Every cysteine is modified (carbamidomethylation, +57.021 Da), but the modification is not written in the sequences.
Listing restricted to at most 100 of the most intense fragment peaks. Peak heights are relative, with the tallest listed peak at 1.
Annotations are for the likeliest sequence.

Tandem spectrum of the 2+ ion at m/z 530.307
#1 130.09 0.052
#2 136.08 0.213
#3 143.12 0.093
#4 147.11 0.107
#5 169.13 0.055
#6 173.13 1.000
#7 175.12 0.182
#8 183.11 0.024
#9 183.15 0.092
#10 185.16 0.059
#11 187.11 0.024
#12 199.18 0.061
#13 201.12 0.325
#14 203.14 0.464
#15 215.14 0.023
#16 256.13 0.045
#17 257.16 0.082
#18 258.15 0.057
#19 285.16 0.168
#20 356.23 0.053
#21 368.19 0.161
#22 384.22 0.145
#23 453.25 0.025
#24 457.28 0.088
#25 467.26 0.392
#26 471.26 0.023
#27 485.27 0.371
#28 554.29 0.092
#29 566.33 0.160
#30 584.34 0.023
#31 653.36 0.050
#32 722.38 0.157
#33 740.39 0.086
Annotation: y2 +IA (203.14); b2 +TV (201.12); b3 +G (258.15); b6 +AGV (485.27); b7 +V (584.34); b2-H2O (183.11); b5-H2O (368.19); b6-H2O (467.26); b7-H2O (566.33); b8-H2O (653.36); b9-H2O (740.39); a2 (173.13); a6 (457.28); internal-VS (187.11); internal-VGAG (285.16)
Plausible peptides:
- TVGAGVVSSVIA (good)
PTMs: none
Monoisotopic mass: 1058.5972 Da
Matched intensity: 68%
Measured neutral mass: 1058.599 Da

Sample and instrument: Peptides were generated by digestion with trypsin. Spectra were acquired on Q Exactive.